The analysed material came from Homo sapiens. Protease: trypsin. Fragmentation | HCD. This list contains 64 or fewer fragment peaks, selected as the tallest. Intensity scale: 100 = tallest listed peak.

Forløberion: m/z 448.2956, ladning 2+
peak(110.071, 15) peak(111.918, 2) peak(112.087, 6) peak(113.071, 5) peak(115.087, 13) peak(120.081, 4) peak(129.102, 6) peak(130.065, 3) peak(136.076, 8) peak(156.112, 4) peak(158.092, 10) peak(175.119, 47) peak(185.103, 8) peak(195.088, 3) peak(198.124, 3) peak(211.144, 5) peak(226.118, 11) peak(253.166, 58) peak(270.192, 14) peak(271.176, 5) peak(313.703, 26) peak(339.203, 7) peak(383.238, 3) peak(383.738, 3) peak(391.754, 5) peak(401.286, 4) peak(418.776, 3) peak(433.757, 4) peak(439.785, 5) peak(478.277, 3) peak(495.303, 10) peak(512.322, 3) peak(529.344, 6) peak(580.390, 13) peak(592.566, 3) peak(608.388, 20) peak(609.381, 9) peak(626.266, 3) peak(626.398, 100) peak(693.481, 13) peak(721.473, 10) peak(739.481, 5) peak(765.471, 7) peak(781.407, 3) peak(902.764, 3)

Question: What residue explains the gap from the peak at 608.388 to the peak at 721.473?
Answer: The gap equals 113.085 and corresponds to leucine or isoleucine (L/I), which has a residue mass of 113.084.

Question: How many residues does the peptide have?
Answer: A total of 7 residues.

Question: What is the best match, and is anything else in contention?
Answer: LRPQILR
Certainty: 99%

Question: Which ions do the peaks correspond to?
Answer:
  112.087 Imm-R-NH3
  158.092 y1-NH3
  175.119 y1
  198.124 int(PQ-CO)
  226.118 int(PQ)
  253.166 b2-NH3
  270.192 b2
  271.176 y2-NH3
  313.703 y5(2+)
  339.203 int(PQI)
  383.238 y6-NH3(2+)
  391.754 y6(2+)
  401.286 y3
  439.785 parent-NH3(2+)
  478.277 b4-NH3
  495.303 b4
  512.322 y4-NH3
  529.344 y4
  580.390 a5
  608.388 b5
  626.398 y5
  693.481 a6
  721.473 b6
  765.471 y6-NH3

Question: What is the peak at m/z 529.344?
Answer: Peak at m/z 529.344, assigned y4: the last 4 residues (QILR), charge 1+.